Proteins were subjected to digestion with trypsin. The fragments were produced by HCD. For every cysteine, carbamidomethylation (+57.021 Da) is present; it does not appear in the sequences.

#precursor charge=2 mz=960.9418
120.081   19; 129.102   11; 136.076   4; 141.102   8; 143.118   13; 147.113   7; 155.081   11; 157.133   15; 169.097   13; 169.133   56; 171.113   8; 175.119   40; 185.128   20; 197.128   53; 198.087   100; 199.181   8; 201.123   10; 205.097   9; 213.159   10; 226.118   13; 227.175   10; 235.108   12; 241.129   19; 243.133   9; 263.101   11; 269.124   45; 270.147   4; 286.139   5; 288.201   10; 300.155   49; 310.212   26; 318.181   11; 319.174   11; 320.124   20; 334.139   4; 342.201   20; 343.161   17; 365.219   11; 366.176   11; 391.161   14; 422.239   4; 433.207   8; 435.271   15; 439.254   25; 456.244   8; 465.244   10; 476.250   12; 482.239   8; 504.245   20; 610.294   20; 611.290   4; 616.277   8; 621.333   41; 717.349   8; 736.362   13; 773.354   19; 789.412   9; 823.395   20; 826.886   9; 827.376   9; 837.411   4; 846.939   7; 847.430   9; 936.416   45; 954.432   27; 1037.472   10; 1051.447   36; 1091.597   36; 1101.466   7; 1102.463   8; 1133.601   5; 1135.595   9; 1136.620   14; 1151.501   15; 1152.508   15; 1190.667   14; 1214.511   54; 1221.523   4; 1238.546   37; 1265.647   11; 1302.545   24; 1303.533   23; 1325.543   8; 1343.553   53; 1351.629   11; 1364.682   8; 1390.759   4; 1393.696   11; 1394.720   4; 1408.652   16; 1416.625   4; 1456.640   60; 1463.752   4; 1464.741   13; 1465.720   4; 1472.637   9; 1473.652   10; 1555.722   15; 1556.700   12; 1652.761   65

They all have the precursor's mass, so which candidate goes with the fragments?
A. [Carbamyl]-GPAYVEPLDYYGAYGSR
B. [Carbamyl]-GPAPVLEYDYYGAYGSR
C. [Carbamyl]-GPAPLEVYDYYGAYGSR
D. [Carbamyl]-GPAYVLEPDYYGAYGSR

B.

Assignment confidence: very strong
Assignments:
- y1, 175.12
- y3, 319.17
- y4, 482.24
- y6, 610.29
- y7, 773.35
- y8, 936.42
- y9, 1051.45
- y10, 1214.51
- y11, 1343.55
- y12, 1456.64
- y13, 1555.72
- y14, 1652.76
- y14 2+, 826.89
- b2, 198.09
- b3, 269.12
- b4, 366.18
- b5, 465.24
- y11-H2O, 1325.54
- a3, 241.13
- int PVL, 310.21
- int VLE, 342.20
- int PAPV, 365.22
- int PVLE, 439.25
- int PVLEYD, 717.35
- Imm-Y, 136.08